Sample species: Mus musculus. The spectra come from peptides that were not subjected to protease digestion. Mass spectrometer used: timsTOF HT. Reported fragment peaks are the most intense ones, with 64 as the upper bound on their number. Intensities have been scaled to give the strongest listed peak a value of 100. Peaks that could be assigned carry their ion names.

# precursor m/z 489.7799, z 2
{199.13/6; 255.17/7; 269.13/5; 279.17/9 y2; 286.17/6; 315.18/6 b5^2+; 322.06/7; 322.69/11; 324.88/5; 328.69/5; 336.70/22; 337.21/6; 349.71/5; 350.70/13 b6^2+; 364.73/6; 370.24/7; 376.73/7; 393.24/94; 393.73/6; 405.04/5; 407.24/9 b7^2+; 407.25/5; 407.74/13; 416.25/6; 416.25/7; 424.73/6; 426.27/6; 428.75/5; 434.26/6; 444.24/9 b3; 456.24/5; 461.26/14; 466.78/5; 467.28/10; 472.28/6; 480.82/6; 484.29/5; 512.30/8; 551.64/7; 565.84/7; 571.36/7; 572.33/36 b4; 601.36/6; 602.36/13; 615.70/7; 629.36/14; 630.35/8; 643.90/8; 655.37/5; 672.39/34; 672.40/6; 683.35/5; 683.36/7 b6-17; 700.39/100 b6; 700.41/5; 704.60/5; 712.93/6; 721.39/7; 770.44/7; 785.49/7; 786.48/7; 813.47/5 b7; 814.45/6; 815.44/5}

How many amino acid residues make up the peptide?
It contains 8 residues.

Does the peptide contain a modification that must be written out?
Modifications to report: none.

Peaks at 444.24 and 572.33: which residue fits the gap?
Gap of 128.09 observed, consistent with residue mass 128.09 for lysine (K).

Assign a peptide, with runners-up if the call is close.
1) RTWKGAIF - very likely, 95%

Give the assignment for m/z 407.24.
The ion b7^2+ accounts for m/z 407.24: the first 7 residues (RTWKGAI), charge 2+.

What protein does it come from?
Alcohol dehydrogenase 1 (Adh1, P00329), residues 313 to 320.